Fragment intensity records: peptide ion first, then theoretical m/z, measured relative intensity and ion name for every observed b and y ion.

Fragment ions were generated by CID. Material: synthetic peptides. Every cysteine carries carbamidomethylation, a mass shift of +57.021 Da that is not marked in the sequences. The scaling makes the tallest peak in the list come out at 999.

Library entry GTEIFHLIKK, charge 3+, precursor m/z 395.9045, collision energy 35
[514.319, 999] <y8^2>
[449.797, 220] <y7^2>
[159.076, 113] <b2>
[520.300, 86] <b9^2>
[288.119, 44] <b3>
[501.376, 41] <y4>
[401.203, 33] <b4>
[319.721, 25] <y5^2>
[147.113, 23] <y1>
[343.169, 16] <b6^2>
[388.292, 15] <y3>
[251.192, 10] <y4^2>
[456.253, 10] <b8^2>
[564.842, 7] <y9^2>
[785.503, 5] <y6>
[638.435, 5] <y5>
[275.208, 5] <y2>
[911.499, 3] <b8>
[548.271, 3] <b5>
[399.711, 2] <b7^2>
[685.330, 2] <b6>
[393.255, 1] <y6^2>
[798.414, 1] <b7>
[138.108, 1] <y2^2>

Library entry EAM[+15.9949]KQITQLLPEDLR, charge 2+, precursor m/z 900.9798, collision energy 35
[629.325, 999] <y5>
[836.459, 755] <y14^2>
[1172.634, 400] <b10>
[742.409, 319] <y6>
[855.493, 288] <y7>
[1084.600, 277] <y9>
[1513.757, 274] <b13>
[288.203, 215] <y2>
[1325.742, 202] <y11>
[1197.684, 197] <y10>
[983.552, 126] <y8>
[1059.550, 98] <b9>
[800.940, 73] <y13^2>
[635.347, 58] <b11^2>
[1626.841, 55] <b14>
[717.360, 54] <b6>
[727.422, 54] <y12^2>
[946.466, 43] <b8>
[403.230, 37] <y3>
[532.273, 36] <y4>
[604.276, 34] <b5>
[818.408, 34] <b7>
[1398.730, 26] <b12>
[1453.837, 26] <y12>
[599.346, 18] <y10^2>
[348.122, 18] <b3>
[1269.687, 16] <b11>
[476.217, 11] <b4>
[663.375, 11] <y11^2>
[492.280, 5] <y8^2>
[530.279, 5] <b9^2>
[757.382, 4] <b13^2>
[1671.910, 2] <y14>

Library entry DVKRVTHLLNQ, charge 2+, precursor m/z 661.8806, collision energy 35
[588.846, 999] <b10^2>
[604.367, 724] <y10^2>
[531.825, 384] <b9^2>
[1062.642, 331] <b9>
[949.558, 303] <b8>
[1176.685, 281] <b10>
[598.367, 255] <b5>
[624.346, 221] <y5>
[836.474, 215] <b7>
[475.283, 148] <b8^2>
[554.833, 136] <y9^2>
[699.415, 132] <b6>
[261.119, 100] <y2>
[487.287, 95] <y4>
[374.203, 85] <y3>
[980.564, 53] <y8>
[499.299, 50] <b4>
[725.394, 40] <y6>
[490.785, 35] <y8^2>
[824.462, 25] <y7>
[418.741, 22] <b7^2>
[1108.659, 20] <y9>
[350.211, 16] <b6^2>
[343.198, 12] <b3>
[215.103, 12] <b2>
[1207.727, 3] <y10>
[363.201, 3] <y6^2>

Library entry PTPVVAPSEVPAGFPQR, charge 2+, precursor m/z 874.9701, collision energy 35
[1184.606, 999] <y11>
[775.920, 802] <y15^2>
[1255.643, 457] <y12>
[772.410, 283] <y7>
[565.334, 240] <b6>
[977.530, 174] <b10>
[547.299, 152] <y4>
[1354.711, 115] <y13>
[494.297, 77] <b5>
[400.230, 72] <y3>
[395.229, 66] <b4>
[296.160, 60] <b3>
[1349.710, 57] <b14>
[604.320, 55] <y5>
[826.444, 47] <y16^2>
[628.325, 39] <y12^2>
[1087.553, 35] <y10>
[1000.521, 35] <y9>
[662.387, 34] <b7>
[727.394, 32] <y14^2>
[592.807, 24] <y11^2>
[1550.833, 19] <y15>
[675.357, 16] <y6>
[1574.821, 15] <b16>
[1202.642, 15] <b13>
[749.419, 14] <b8>
[1145.620, 13] <b12>
[1453.780, 8] <y14>
[1446.763, 6] <b15>
[1074.583, 5] <b11>
[871.478, 3] <y8>
[544.280, 2] <y10^2>
[878.462, 1] <b9>

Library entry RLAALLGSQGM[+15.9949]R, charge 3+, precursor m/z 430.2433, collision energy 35
[379.176, 999] <y3>
[525.351, 965] <b5>
[651.288, 590] <y6>
[319.721, 496] <b6^2>
[638.435, 471] <b6>
[348.232, 441] <b7^2>
[455.777, 414] <b9^2>
[391.748, 402] <b8^2>
[326.148, 400] <y6^2>
[412.267, 330] <b4>
[594.266, 286] <y5>
[507.234, 252] <y4>
[297.637, 244] <y5^2>
[382.690, 242] <y7^2>
[557.805, 202] <b11^2>
[695.456, 135] <b7>
[484.288, 126] <b10^2>
[322.154, 92] <y2>
[175.119, 81] <y1>
[566.811, 51] <y11^2>
[254.121, 43] <y4^2>
[263.179, 41] <b5^2>
[782.488, 35] <b8>
[171.118, 34] <b3^2>
[764.372, 27] <y7>
[341.230, 22] <b3>
[270.192, 18] <b2>
[510.269, 13] <y10^2>
[439.232, 12] <y8^2>
[474.750, 11] <y9^2>
[967.568, 4] <b10>
[190.092, 4] <y3^2>
[948.493, 3] <y9>
[910.547, 2] <b9>

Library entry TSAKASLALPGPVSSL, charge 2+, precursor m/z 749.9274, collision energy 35
[656.361, 999] <y7>
[843.493, 791] <b9>
[769.445, 236] <y8>
[730.409, 215] <b8>
[655.888, 119] <y14^2>
[659.372, 111] <b7>
[840.483, 73] <y9>
[1193.689, 70] <b13>
[684.380, 64] <b15^2>
[1111.636, 58] <y12>
[640.864, 50] <b14^2>
[620.369, 43] <y13^2>
[953.567, 42] <y10>
[597.348, 36] <b13^2>
[1040.599, 35] <y11>
[546.288, 34] <b6>
[502.287, 31] <y5>
[997.568, 27] <b11>
[940.546, 27] <b10>
[559.309, 26] <y6>
[459.256, 23] <b5>
[699.404, 19] <y15^2>
[388.219, 16] <b4>
[1239.731, 15] <y13>
[306.166, 12] <y3>
[1280.721, 10] <b14>
[1094.620, 7] <b12>
[405.234, 5] <y4>
[260.124, 4] <b3>
[499.287, 4] <b11^2>
[1310.768, 3] <y14>
[422.250, 3] <b9^2>
[219.134, 3] <y2>
[1367.753, 1] <b15>
[1397.800, 1] <y15>

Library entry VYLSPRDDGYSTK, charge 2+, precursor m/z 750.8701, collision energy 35
[946.463, 999] <b8>
[555.277, 793] <y5>
[619.804, 720] <y11^2>
[701.336, 551] <y12^2>
[831.436, 431] <b7>
[1038.485, 422] <y9>
[1125.517, 398] <y10>
[670.304, 394] <y6>
[563.262, 359] <y10^2>
[1166.548, 338] <b10>
[1238.601, 303] <y11>
[1253.580, 242] <b11>
[263.139, 193] <b2>
[1354.627, 189] <b12>
[519.746, 160] <y9^2>
[335.193, 155] <y3>
[716.409, 77] <b6>
[1003.484, 69] <b9>
[248.160, 61] <y2>
[785.331, 51] <y7>
[376.223, 50] <b3>
[463.255, 40] <b4>
[583.777, 28] <b10^2>
[560.308, 27] <b5>
[498.256, 26] <y4>
[677.817, 25] <b12^2>
[941.432, 23] <y8>
[1401.664, 15] <y12>
[627.293, 12] <b11^2>
[502.246, 8] <b9^2>
[471.220, 7] <y8^2>
[393.169, 5] <y7^2>
[416.222, 3] <b7^2>

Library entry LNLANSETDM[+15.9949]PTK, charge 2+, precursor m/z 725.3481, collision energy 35
[1038.441, 999] <y9>
[708.323, 729] <y6>
[1109.478, 652] <y10>
[924.398, 607] <y8>
[345.213, 388] <y3>
[611.785, 371] <y11^2>
[492.249, 316] <y4>
[837.366, 288] <y7>
[1222.562, 258] <y11>
[341.218, 228] <b3>
[958.448, 203] <b9>
[1105.483, 201] <b10>
[228.134, 197] <b2>
[412.255, 185] <b4>
[607.276, 144] <y5>
[526.298, 135] <b5>
[1303.583, 76] <b12>
[668.806, 76] <y12^2>
[613.330, 53] <b6>
[742.373, 44] <b7>
[843.421, 26] <b8>
[519.724, 17] <y9^2>
[419.187, 11] <y7^2>
[555.243, 10] <y10^2>
[1336.605, 10] <y12>
[248.160, 5] <y2>

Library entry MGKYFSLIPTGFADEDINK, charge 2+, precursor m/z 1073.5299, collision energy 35
[1206.564, 999] <y11>
[940.496, 568] <b8>
[1319.648, 154] <y12>
[827.412, 104] <b7>
[1008.463, 82] <y9>
[1519.764, 61] <y14>
[627.296, 57] <b5>
[618.309, 49] <y5>
[1528.750, 45] <b14>
[480.228, 39] <b4>
[1432.732, 39] <y13>
[1666.832, 35] <y15>
[1037.549, 33] <b9>
[714.328, 30] <b6>
[1413.724, 27] <b13>
[804.373, 27] <y7>
[979.499, 24] <y17^2>
[733.336, 23] <y6>
[1000.477, 21] <b18^2>
[943.456, 20] <b17^2>
[1829.896, 20] <y16>
[1008.010, 20] <y18^2>
[1772.820, 20] <b16>
[1342.686, 19] <b12>
[1138.597, 18] <b10>
[1109.511, 13] <y10>
[951.442, 13] <y8>
[489.267, 13] <y4>
[1885.904, 13] <b17>
[1657.793, 12] <b15>
[829.400, 10] <b15^2>
[374.240, 10] <y3>
[886.914, 8] <b16^2>
[760.386, 7] <y14^2>
[1195.618, 7] <b11>
[707.365, 6] <b13^2>
[555.259, 5] <y10^2>
[603.786, 5] <y11^2>
[660.328, 5] <y12^2>
[915.451, 3] <y16^2>
[598.313, 2] <b11^2>
[519.278, 2] <b9^2>
[317.164, 1] <b3>

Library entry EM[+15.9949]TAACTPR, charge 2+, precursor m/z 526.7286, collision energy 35
[604.287, 999] <y5>
[373.219, 870] <y3>
[272.172, 639] <y2>
[533.250, 406] <y4>
[675.324, 366] <y6>
[776.372, 355] <y7>
[388.690, 223] <y7^2>
[277.085, 123] <b2>
[462.207, 119] <y8^2>
[449.170, 104] <b4>
[923.407, 47] <y8>
[520.207, 44] <b5>
[378.133, 41] <b3>
[175.119, 38] <y1>
[680.238, 34] <b6>
[781.286, 28] <b7>
[267.129, 18] <y4^2>
[878.338, 12] <b8>